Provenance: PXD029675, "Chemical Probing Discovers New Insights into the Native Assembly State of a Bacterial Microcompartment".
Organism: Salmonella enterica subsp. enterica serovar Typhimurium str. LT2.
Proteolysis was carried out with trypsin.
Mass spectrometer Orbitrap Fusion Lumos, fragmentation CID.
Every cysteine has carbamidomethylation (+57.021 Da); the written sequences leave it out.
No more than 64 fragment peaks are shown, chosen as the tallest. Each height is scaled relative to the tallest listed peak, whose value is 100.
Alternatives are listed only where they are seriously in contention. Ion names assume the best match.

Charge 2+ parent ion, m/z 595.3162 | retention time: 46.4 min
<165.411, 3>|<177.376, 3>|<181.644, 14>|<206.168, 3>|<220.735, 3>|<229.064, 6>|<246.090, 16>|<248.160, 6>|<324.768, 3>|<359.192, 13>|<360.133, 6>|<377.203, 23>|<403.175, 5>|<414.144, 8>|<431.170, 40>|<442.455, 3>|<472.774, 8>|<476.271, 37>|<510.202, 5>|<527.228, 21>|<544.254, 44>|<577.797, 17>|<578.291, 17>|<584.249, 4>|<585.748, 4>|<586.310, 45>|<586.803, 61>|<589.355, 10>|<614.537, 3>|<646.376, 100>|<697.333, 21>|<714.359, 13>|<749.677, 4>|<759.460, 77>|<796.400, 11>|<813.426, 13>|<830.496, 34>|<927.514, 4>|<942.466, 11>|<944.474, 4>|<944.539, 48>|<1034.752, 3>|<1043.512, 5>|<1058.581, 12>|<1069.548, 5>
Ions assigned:
ion	m/z
y_2 +TK	248.160
y_3 +E	377.203
y_4 +V	476.271
y_5 +L	589.355
y_6 +G	646.376
y_7 +L	759.460
y_8 +A	830.496
y_9 +N	944.539
y_9++	472.774
y_10 +N	1058.581
b_2 +MN	246.090
b_3 +N	360.133
b_4 +A	431.170
b_5 +L	544.254
b_7 +GL	714.359
b_8 +V	813.426
b_9 +E	942.466
b_10 +T	1043.512
y_3-H2O	359.192
y_9-NH3	927.514
b_2-NH3	229.064
b_4-NH3	414.144
b_5-NH3	527.228
b_6-NH3	584.249
b_7-NH3	697.333
b_8-NH3	796.400
a_4	403.175
p-H2O++	586.310
p-NH3++	586.803
Suggested sequence: MNNALGLVETK - 99%
Calculated mass: 1188.6173 Da
Mass error: +0.5 ppm
Measured neutral mass: 1188.618 Da
Residues whose order the peaks leave open: none